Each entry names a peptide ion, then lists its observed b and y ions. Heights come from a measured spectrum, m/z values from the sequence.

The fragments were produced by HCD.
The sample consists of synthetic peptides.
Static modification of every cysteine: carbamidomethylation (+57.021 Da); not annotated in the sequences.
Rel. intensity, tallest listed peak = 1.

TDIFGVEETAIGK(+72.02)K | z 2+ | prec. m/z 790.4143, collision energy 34
147.113 = 1.00 y1,
217.082 = 0.72 b2,
330.166 = 0.72 b3,
347.229 = 0.40 y2,
404.250 = 0.61 y3,
517.334 = 0.18 y4,
588.372 = 0.20 y5,
947.504 = 0.48 y8,
1103.594 = 0.72 y10,
1250.663 = 0.45 y11

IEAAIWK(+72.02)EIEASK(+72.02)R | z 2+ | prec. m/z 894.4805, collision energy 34
175.119 = 1.00 y1,
243.134 = 0.61 b2,
314.171 = 0.62 b3,
375.235 = 0.15 y2,
385.208 = 0.37 b4,
462.267 = 0.22 y3,
533.304 = 0.31 y4,
662.347 = 0.46 y5,
904.473 = 0.65 y7,
1104.589 = 0.52 y8,
1290.669 = 0.60 y9

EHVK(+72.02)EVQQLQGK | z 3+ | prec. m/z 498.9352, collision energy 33
147.113 = 0.49 y1,
204.134 = 0.47 y2,
267.109 = 0.38 b2,
283.650 = 0.05 b4^2,
332.193 = 0.27 y3,
348.172 = 0.23 b5^2,
351.201 = 0.04 y6^2,
366.177 = 0.44 b3,
397.706 = 0.06 b6^2,
445.277 = 0.40 y4,
566.293 = 0.52 b4,
573.336 = 0.37 y5,
646.336 = 0.17 b10^2,
683.378 = 0.10 y11^2,
695.336 = 1.00 b5,
701.394 = 0.20 y6,
794.404 = 0.22 b6,
922.463 = 0.06 b7

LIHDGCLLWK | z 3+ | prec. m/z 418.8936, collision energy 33
147.113 = 0.86 y1,
227.175 = 0.10 b2,
240.134 = 0.12 b4^2,
333.192 = 1.00 y2,
348.660 = 0.05 b6^2,
364.234 = 0.28 b3,
446.276 = 0.55 y3,
479.261 = 0.15 b4,
514.753 = 0.37 y8^2,
536.283 = 0.14 b5,
559.360 = 0.16 y4,
571.295 = 0.04 y9^2,
696.313 = 0.71 b6,
719.391 = 0.04 y5,
776.412 = 0.07 y6,
809.397 = 0.19 b7,
891.439 = 0.20 y7,
1028.498 = 0.04 y8

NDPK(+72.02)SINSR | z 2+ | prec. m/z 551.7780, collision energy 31
175.119 = 0.04 y1,
230.077 = 0.16 b2,
262.151 = 0.04 y2,
327.130 = 0.03 b3,
364.185 = 0.01 b6^2,
376.194 = 0.09 y3,
388.717 = 0.02 y6^2,
421.206 = 0.01 b7^2,
437.243 = 1.00 y7^2,
489.278 = 0.07 y4,
494.757 = 0.03 y8^2,
527.246 = 0.01 b4,
576.310 = 0.37 y5,
614.278 = 0.01 b5,
727.362 = 0.01 b6,
776.426 = 0.14 y6,
873.479 = 0.46 y7,
928.437 = 0.01 b8,
988.506 = 0.01 y8